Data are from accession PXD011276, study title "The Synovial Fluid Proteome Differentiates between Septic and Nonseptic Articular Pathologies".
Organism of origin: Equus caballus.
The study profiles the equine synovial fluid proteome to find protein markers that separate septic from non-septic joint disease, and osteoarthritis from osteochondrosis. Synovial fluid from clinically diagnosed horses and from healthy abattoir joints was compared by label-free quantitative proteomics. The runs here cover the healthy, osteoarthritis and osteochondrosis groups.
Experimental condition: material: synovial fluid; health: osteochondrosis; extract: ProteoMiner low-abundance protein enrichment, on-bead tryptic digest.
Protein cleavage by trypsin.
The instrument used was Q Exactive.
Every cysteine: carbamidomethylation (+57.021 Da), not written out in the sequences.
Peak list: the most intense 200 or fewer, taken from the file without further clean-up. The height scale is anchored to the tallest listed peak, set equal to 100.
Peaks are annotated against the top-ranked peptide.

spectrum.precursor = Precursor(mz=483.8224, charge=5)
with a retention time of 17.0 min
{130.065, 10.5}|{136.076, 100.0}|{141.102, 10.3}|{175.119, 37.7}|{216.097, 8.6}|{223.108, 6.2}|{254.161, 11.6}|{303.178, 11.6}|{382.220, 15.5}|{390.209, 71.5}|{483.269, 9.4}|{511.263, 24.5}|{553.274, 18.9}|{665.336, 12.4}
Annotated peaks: Y immonium at 136.076, y3 at 390.209, y1 at 175.119, b5 at 511.263, y4 at 553.274, b4 at 382.220, b7 at 665.336, y2 at 303.178, b2 at 254.161, a5 at 483.269, internal SQ at 216.097
Peptide call: RPGAEPGHEGSTGHSYNQYSQR (prob. 90%)
Monoisotopic mass: 2414.0748 Da
Error: +0.3 ppm